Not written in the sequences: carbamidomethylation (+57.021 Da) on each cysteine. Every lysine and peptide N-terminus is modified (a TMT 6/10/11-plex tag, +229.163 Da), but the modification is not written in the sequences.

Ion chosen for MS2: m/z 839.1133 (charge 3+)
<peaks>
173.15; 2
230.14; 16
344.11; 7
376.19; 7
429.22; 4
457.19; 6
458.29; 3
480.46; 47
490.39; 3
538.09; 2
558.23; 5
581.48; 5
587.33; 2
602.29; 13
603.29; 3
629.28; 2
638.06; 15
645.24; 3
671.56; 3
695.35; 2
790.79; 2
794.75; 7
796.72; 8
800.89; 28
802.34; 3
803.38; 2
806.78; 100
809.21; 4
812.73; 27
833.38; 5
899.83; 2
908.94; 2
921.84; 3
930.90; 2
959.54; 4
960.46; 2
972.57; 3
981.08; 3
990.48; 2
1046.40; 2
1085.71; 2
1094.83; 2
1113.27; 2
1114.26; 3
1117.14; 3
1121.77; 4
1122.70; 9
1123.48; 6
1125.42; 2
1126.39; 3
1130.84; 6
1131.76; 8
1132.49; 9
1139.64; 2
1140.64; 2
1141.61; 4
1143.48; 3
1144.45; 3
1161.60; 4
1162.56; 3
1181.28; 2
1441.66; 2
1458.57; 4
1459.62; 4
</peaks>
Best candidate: NLTSS[+79.9663]SLNDISDKPEK
Estimated probability: 0.55
Could also be: NLTSSS[+79.9663]LNDISDKPEK (confidence 0.30); NLTS[+79.9663]SSLNDISDKPEK (confidence 0.10)
Organism: Homo sapiens
Observed mass: 2514.318 Da
Labelled peaks, taking the likeliest candidate: 344.11 (b1) | 376.19 (y1) | 429.22 (a2) | 457.19 (b2) | 480.46 (y4^2) | 558.23 (b3) | 602.29 (y3) | 603.29 (y3 isotope) | 638.06 (y7^2) | 645.24 (b4) | 695.35 (y8^2) | 800.89 (y10-NH3^2) | 806.78 (p-H3PO4^3) | 908.94 (b13-H3PO4^2) | 959.54 (y4) | 960.46 (y4 isotope) | 981.08 (y14-H3PO4^2) | 1126.39 (b8) | 1143.48 (b9-H3PO4) | 1144.45 (b9-H3PO4 isotope) | 1161.60 (y6) | 1441.66 (b11) | 1458.57 (b12-H3PO4) | 1459.62 (b12-H3PO4 isotope)

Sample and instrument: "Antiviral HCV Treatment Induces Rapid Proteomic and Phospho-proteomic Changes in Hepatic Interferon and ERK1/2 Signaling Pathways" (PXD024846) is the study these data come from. The sample derives from Homo sapiens. The sample: material: liver biopsy; clinical group: chronic hepatitis C virus infection; treatment: before and after direct-acting antiviral therapy mixed in TMT plex. The mass spectrometer used for acquisition was Orbitrap Fusion. Fragments were measured at unit resolution, so match them within 0.5 m/z.